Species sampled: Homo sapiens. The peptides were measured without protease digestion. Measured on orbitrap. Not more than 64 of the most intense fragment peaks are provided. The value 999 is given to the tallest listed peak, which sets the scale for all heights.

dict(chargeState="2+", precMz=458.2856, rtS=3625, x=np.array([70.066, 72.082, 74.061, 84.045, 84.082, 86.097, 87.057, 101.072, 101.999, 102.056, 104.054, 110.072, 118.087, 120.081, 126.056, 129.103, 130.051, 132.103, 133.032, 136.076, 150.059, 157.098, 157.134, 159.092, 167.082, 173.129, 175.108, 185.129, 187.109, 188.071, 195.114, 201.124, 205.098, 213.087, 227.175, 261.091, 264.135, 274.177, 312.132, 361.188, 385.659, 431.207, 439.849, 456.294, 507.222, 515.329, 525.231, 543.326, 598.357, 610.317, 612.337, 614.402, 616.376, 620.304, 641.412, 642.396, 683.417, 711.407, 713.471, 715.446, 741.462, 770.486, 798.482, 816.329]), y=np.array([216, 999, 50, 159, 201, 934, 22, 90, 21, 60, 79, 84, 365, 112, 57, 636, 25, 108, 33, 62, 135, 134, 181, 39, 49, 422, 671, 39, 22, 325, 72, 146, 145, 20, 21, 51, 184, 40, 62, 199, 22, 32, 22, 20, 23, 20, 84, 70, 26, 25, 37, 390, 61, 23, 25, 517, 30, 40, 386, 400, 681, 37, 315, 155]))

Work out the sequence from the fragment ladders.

In neutral form, the 2+ precursor at m/z 458.2856 has a mass of 914.557 Da.

y series from the C-terminal end, starting value H2O + H+ (19.018):
y1 118.087: +99.069 = V
y2 175.108: +57.021 = G
y3 274.177: +99.069 = V
y? 616.376: +342.199 = maybe R + W; order not shown
y? 715.446: +99.070 = V
Taking the last y ion from MH+ leaves 200.12 = maybe L/I + S, or T + V; order not shown

Reading from the N-terminal end, the b series starts at a proton (1.007):
b2 201.124: +200.117 = maybe L/I + S, or T + V; order not shown
b4 456.294: +255.170 = maybe R + V; order not shown
b5 543.326: +87.032 = S
b6 642.396: +99.070 = V
b7 741.462: +99.066 = V
b8 798.482: +57.020 = G
Interval from the last b ion to the full peptide (MH+ less H2O): 99.07 = V

b 456.294 plus y 616.376 differs from the neutral mass plus two protons by 156.10 = R

Partial sequence: {200.117}VRSVVGV.

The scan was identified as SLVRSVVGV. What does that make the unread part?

200.117 = SL (calculated 200.116)
Calculated mass 914.555 Da; observed 914.557 Da.

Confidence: 99%
Fragment annotation:
imm V 72.082
imm L/I 86.097
y1 118.087
y2-H2O 157.098
a2 173.129
y2 175.108
int. SV 187.109
b2 201.124
y3 274.177
b4 456.294
a5 515.329
b5 543.326
a6 614.402
y6 616.376
b6 642.396
a7 713.471
y7 715.446
b7 741.462
a8 770.486
b8 798.482